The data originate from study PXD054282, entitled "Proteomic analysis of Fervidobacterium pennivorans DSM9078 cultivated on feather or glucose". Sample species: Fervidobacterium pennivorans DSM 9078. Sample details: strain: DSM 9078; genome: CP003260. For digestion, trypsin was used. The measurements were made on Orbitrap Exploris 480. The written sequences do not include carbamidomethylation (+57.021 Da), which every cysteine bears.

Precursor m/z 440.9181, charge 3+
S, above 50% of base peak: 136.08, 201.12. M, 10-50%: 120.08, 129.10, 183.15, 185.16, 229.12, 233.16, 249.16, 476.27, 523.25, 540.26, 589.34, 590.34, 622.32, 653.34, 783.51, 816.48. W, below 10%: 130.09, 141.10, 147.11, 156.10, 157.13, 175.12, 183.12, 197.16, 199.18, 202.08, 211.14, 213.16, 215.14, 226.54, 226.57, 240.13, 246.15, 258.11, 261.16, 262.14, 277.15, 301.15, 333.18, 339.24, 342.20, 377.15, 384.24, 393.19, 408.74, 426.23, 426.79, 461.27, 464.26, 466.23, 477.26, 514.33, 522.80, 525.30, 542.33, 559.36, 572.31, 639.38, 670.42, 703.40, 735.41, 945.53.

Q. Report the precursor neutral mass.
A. 1319.732 Da, obtained as 3 × (m/z − 1.00728).

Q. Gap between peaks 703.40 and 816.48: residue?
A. The spacing of 113.08 matches leucine or isoleucine (L/I), whose residue mass is 113.08.

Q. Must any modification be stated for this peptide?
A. No reportable modification.

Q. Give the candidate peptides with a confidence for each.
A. YLVELIEKGEK
Conf.: almost certain, 99%

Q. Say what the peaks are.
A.
  147.11 y1 +K
  333.18 y3 +GE
  461.27 y4 +K
  703.40 y6 +IE
  816.48 y7 +L
  408.74 y7++
  945.53 y8 +E
  522.80 y9++ +V
  277.15 b2 +YL
  129.10 y1-H2O
  130.09 y1-NH3
  572.31 y5-H2O
  464.26 y8-H2O++
  249.16 a2
  136.08 Y immonium
Another precursor seems to contribute: DILFM[+15.9949]AR, 2+, precursor 441.23. Ions: y1 175.12, b2 229.12, y2 246.15, b3 342.20, y3 393.19, y4 540.26, y5 653.34